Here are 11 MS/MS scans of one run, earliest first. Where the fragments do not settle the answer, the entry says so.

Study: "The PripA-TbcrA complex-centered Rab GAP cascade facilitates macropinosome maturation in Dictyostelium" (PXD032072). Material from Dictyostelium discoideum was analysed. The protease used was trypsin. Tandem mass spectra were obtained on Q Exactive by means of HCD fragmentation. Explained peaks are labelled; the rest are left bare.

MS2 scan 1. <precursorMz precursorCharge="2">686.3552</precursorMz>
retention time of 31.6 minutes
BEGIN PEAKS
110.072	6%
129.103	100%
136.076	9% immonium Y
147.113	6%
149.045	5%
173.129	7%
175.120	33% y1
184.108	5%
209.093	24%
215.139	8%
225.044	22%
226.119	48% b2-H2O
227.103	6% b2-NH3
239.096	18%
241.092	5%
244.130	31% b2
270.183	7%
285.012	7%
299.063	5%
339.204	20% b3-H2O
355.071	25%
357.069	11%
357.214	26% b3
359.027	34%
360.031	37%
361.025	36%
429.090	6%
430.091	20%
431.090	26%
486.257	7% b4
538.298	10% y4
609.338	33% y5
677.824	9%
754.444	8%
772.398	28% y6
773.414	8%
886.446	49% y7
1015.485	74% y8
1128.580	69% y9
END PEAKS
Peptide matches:
* N(deam)KLENYAYTVR (very strong)
Theoretical neutral mass: 1370.6830 Da
Precursor mass error: +9.3 ppm
Protein: Heat shock cognate 70 kDa protein 2 (hspE-1, Q557E0)
Order not fixed by the main ion series: N1-K2, Y8-V10

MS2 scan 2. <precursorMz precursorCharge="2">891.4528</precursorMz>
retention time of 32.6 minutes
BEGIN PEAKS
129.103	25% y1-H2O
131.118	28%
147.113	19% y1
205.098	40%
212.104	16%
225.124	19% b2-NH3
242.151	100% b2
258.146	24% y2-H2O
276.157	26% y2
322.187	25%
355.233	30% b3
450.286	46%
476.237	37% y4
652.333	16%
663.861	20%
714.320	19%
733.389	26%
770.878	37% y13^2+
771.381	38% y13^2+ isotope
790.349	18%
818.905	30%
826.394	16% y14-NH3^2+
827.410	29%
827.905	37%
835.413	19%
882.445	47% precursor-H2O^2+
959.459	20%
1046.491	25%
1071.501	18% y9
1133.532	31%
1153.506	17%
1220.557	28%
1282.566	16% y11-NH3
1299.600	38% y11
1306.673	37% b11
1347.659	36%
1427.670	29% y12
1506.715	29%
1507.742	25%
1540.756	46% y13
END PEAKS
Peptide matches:
* LQLQLDQTKTDAEEK with a sodium ion in place of a proton (+21.982 Da) (unlocalised) (strong)
Protein: PH domain-containing protein DDB_G0275795 (DDB_G0275795, Q1ZXL0)

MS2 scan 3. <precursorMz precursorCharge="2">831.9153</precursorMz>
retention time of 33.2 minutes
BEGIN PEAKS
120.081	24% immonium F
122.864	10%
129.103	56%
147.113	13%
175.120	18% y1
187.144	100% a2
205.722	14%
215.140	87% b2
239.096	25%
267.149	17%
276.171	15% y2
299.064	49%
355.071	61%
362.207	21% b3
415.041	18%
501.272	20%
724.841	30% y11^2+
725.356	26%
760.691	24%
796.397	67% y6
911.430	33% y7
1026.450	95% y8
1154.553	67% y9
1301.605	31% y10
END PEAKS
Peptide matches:
* TIFFKDDGNYK(cm)TR (moderate)

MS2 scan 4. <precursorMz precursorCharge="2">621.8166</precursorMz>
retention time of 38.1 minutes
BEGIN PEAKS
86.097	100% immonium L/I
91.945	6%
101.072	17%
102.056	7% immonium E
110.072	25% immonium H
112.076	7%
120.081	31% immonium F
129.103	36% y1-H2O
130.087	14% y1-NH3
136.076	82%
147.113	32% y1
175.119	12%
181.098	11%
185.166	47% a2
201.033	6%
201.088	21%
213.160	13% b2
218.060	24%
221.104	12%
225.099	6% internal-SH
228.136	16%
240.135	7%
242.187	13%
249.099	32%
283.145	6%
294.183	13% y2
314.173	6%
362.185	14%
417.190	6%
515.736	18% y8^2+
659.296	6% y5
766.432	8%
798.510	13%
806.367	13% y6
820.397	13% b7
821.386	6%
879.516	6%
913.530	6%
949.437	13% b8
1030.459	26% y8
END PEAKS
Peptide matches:
* LVSHFVDEFK plus a sodium ion in place of a proton (+21.982 Da), site not determined (strong)
Protein: Heat shock cognate 70 kDa protein 1 (hspB, P36415)

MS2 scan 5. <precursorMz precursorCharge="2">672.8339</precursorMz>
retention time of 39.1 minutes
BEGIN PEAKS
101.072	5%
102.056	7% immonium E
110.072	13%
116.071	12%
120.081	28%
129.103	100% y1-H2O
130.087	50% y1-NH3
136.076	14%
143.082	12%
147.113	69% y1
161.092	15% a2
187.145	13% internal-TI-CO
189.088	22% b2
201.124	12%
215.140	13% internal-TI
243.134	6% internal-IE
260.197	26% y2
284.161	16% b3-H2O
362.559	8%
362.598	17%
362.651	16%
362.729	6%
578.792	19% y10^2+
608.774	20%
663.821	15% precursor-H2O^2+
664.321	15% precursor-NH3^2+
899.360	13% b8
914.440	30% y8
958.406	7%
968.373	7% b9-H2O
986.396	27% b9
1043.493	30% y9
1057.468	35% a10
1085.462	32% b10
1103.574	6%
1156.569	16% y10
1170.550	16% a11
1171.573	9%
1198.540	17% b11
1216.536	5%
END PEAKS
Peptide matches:
* STIESETESVLK with a sodium ion in place of a proton (+21.982 Da) (unlocalised) (strong)
Protein: Heat shock cognate 70 kDa protein 1 (hspB, P36415)

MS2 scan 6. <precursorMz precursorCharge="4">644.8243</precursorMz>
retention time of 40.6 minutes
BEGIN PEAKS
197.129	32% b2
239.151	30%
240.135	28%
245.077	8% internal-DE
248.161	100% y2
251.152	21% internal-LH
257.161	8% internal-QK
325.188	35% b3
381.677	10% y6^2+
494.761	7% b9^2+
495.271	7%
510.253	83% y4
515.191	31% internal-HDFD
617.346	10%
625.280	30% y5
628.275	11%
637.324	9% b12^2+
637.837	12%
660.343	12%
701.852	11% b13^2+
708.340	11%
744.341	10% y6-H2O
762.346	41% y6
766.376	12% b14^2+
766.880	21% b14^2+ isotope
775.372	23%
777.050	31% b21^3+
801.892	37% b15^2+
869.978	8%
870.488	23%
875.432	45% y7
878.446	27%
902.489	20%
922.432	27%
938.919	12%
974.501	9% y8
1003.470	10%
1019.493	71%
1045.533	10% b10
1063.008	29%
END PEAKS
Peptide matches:
* PVQKPVSHDGIDEEAVLHDFDTK (very strong)
Theoretical neutral mass: 2575.2554 Da
Precursor mass error: +4.9 ppm
Protein: Heat shock protein (ddj1, Q54VQ1)
Order not fixed by the main ion series: P1-V2, K4-D9, I11-D12, F20-D21, T22-K23

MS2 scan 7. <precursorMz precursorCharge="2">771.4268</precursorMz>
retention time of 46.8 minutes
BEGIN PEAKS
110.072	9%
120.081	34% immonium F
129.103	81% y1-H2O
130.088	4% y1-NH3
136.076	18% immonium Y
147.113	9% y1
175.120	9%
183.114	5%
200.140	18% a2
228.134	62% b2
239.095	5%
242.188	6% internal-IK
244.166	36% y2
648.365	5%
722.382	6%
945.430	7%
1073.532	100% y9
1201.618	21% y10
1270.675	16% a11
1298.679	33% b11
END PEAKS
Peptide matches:
* LNIKPFTYGLEPK plus a sodium ion in place of a proton (+21.982 Da), site not determined (weak)

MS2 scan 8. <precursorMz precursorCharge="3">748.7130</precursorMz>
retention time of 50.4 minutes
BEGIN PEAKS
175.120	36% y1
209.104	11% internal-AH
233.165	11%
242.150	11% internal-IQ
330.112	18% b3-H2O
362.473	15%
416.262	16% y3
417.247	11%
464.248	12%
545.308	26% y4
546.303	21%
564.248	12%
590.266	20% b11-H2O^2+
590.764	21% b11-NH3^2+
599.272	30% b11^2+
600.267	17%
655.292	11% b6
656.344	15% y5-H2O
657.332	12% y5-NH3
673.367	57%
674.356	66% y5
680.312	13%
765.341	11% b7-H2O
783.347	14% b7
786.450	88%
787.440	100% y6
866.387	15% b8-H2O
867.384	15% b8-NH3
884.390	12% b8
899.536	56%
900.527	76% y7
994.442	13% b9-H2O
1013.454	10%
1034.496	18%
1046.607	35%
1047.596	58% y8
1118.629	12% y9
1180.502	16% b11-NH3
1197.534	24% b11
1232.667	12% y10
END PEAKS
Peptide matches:
* ESMVAHQTQNAFLLQ(deam)EIQR (weak)
* ESMVAHQTQN(deam)AFLLQEIQR (very weak)

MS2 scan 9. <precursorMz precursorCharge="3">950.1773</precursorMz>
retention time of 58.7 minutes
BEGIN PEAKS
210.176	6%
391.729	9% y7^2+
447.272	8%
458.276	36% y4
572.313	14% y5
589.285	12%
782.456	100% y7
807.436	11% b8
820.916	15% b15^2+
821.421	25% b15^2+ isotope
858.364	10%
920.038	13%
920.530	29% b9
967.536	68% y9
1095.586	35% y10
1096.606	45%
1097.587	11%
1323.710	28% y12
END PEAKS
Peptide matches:
* PVDKGPNVLAEEYLDIQGQPINPSVR (strong)
Theoretical neutral mass: 2847.4767 Da
Precursor mass error: +11.7 ppm
Protein: V-type proton ATPase subunit B (vatB, Q76NU1)
Order not fixed by the main ion series: P1-V8, A10-L14, G18-Q19, P20-I21, P23-R26

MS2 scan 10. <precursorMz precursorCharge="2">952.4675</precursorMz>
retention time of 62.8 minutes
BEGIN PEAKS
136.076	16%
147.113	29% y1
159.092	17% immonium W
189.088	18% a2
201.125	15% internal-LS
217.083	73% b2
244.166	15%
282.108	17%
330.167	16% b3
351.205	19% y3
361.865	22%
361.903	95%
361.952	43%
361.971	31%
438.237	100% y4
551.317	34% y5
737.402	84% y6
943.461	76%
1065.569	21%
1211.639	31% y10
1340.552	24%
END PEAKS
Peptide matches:
* SELSQM(ox)FQQAWISGFK with an M+1 precursor (very strong)
Theoretical neutral mass: 1901.8982 Da
Protein: Recoverin family protein DDB_G0274781 (DDB_G0274781, Q86A72)
Order not fixed by the main ion series: S1-E2, S4-M6, F7-A10, G14-F15

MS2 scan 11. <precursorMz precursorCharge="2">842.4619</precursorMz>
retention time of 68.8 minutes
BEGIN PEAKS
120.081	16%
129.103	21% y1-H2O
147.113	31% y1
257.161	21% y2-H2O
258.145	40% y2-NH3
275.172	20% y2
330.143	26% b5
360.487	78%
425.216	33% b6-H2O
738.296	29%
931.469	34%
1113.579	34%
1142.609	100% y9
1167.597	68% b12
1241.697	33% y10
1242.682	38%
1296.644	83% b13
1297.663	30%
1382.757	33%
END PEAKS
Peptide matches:
* GSGGALVLVIYDEIQK, carrying a sodium ion in place of a proton (+21.982 Da) at an undetermined site (weak)